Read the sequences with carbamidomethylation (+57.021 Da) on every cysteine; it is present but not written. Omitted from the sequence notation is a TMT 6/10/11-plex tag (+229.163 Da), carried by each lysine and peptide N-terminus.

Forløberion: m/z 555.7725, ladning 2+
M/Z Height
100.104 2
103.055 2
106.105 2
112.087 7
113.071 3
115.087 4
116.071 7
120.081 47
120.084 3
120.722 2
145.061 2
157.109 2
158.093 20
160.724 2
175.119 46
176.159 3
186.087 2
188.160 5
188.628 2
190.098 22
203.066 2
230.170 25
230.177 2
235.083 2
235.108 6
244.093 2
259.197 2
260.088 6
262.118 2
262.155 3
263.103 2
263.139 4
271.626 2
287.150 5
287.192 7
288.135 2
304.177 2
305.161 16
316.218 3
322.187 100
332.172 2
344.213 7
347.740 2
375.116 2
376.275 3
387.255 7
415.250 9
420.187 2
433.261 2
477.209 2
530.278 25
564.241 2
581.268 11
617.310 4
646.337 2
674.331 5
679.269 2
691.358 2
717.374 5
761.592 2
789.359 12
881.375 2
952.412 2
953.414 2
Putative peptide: GGADSGDFR
Conf.: 99%
Also possible: none
PTMs: only the fixed ones | Elemental formula: C43[13C]4H72N13[15N]O17 | Intensity explained: 79% | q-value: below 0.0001 | Protein: DnaJ-like-2, isoform A (Droj2, Q9VFV9) | Order not shown by the fragments: none
Fragment assignments:
175.119: y1 +R
322.187: y2 +F
581.268: y5 +SGD
287.192: b1 +G
344.213: b2 +G
415.250: b3 +A
530.278: b4 +D
617.310: b5 +S
674.331: b6 +G
789.359: b7 +D
157.109: y1-H2O
158.093: y1-NH3
304.177: y2-H2O
305.161: y2-NH3
420.187: y3-NH3
477.209: y4-NH3
564.241: y5-NH3
679.269: y6-NH3
259.197: a1
316.218: a2
387.255: a3
646.337: a6
145.061: internal SG
203.066: internal DS
235.108: internal DF-CO
244.093: internal GAD
260.088: internal DSG
263.103: internal DF
375.116: internal DSGD
112.087: immonium R-NH3
120.081: immonium F
230.170: cleaved tag

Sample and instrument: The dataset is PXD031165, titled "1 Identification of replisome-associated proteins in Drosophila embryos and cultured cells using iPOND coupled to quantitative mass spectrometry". Source organism: Drosophila melanogaster. Sample details: material: whole embryos; time: 3-5 h after egg laying (post-MZT); extract: iPOND streptavidin pull-down of EdU-labelled nascent chromatin; multiplexed conditions: EdU pulse and thymidine chase replicates. Enzyme used for proteolysis: trypsin. For these spectra the fragmentation method was HCD.